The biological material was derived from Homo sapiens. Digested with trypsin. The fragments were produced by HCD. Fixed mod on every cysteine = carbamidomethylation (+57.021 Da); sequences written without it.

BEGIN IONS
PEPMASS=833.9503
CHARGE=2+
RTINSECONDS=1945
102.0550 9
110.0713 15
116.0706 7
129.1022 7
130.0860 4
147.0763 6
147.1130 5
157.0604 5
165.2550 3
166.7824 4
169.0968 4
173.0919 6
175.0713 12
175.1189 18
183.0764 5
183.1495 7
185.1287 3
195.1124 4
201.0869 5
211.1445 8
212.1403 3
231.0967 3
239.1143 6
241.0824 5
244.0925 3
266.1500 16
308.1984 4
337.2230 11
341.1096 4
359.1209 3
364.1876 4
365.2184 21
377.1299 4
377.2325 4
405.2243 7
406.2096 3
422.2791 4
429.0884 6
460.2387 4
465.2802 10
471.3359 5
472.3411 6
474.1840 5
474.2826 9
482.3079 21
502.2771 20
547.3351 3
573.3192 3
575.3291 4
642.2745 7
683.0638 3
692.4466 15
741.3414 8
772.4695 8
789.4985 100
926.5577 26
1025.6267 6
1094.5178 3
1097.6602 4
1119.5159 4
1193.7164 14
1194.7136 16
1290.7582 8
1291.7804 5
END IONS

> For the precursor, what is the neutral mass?
1665.886 Da [(m/z − 1.00728) × 2].

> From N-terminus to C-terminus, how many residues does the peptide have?
A total of 16 residues.

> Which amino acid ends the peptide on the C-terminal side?
Arginine, written R.

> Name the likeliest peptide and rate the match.
SSSDPPAVHPPLPPLR (prob. 0.99)

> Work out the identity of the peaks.
175.1189 = y1, 482.3079 = y4, 692.4466 = y6, 789.4985 = y7, 926.5577 = y8, 1025.6267 = y9, 1193.7164 = y11, 1290.7582 = y12, 175.0713 = b2, 377.1299 = b4, 474.1840 = b5, 642.2745 = b7, 741.3414 = b8, 465.2802 = y4-17, 772.4695 = y7-17, 157.0604 = b2-18, 244.0925 = b3-18, 359.1209 = b4-18, 147.0763 = a2, 169.0968 = internal PA, 183.1495 = internal PL-28, 195.1124 = internal PP, 211.1445 = internal PL, 266.1500 = internal PPA, 308.1984 = internal PPL, 365.2184 = internal PPAV, 405.2243 = internal PAVH, 502.2771 = internal PPAVH, 110.0713 = imm. H, 1194.7136 = y11 iso1

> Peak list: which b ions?
b2, b4, b5, b7 and b8.

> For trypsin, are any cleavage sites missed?
Zero missed sites.